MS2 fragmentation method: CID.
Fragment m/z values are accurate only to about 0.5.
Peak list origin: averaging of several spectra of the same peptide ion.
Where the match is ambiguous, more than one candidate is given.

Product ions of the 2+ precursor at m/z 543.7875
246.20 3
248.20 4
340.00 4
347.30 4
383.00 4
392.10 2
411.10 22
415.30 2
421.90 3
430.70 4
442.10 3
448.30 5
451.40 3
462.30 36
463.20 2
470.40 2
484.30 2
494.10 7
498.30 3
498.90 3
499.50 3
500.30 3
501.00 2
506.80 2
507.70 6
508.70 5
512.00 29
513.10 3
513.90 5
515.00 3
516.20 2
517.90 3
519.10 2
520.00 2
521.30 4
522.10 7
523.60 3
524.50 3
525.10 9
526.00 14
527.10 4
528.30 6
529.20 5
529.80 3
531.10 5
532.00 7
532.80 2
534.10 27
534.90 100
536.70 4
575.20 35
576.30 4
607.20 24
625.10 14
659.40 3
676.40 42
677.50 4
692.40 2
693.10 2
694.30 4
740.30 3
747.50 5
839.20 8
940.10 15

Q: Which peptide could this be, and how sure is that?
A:
1. Q(-17.03)DLATLDVTK, almost certain

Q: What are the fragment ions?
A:
b(3)	340.00
a(4)	383.00
b(4)	411.10
y(4)	462.30
y(4) 13C	463.20
b(5)-H2O	494.10
b(5)	512.00
b(5) 13C	513.10
p-H2O²⁺	534.90
y(5)	575.20
y(5) 13C	576.30
b(6)-H2O	607.20
b(6)	625.10
y(6)	676.40
y(6) 13C	677.50
b(7)	740.30
b(8)	839.20
b(9)	940.10

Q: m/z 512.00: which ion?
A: m/z 512.00 is assigned as b(5), that is, the first 5 residues (QDLAT), charge 1+.

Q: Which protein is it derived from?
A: Eukaryotic translation initiation factor 2 subunit 3, X-linked (Eif2s3, P81795), residues 18 to 27; it is shared, with other genes numbering 1.

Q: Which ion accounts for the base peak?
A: The peak at m/z 534.90 is p-H2O²⁺: the whole peptide after loss of water.

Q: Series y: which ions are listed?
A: y4, y5 and y6.